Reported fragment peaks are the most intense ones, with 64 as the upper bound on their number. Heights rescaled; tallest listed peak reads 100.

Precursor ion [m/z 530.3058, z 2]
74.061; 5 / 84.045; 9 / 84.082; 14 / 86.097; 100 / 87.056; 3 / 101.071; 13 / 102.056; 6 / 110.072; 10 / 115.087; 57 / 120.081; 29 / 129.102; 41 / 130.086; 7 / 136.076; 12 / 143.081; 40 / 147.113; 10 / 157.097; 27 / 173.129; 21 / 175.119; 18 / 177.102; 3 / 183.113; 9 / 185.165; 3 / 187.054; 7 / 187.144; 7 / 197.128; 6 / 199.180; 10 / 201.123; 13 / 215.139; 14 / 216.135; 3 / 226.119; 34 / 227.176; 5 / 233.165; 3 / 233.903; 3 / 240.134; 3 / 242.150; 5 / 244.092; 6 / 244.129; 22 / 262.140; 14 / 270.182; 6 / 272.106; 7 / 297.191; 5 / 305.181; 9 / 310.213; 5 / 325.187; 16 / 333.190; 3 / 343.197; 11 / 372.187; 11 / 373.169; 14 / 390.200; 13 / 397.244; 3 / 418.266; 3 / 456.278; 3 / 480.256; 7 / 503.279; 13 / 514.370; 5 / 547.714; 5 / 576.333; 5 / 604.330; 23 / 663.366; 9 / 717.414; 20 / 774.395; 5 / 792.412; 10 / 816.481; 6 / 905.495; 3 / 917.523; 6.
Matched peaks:
86.10,imm. L/I
115.09,a1
129.10,y1-18
143.08,b1
226.12,b2-18
604.33,y5
244.13,b2
173.13,internal TV-28
717.41,y6
325.19,b3-18
84.08,imm. K-17
215.14,internal LT
262.14,y2
373.17,y3-17
201.12,internal TV
390.20,y3
101.07,imm. Q
503.28,y4
343.20,b3
372.19,y3-18
147.11,y1
84.05,imm. Q-17
183.11,internal TV-18
187.14,internal LT-28
130.09,y1-17
816.48,y7
244.09,internal QD
917.52,y8
197.13,internal LT-18
74.06,imm. T
242.15,internal LQ
216.14,a2
456.28,b4
Assignment: [Carbamyl]-VTVLTLQDK (confident, 99%)
Share of listed intensity explained: 72%
Neutral mass: 1058.597 Da
Order not shown by the fragments: none

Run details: Organism: Homo sapiens. Protein cleavage by trypsin. Fragmentation by HCD.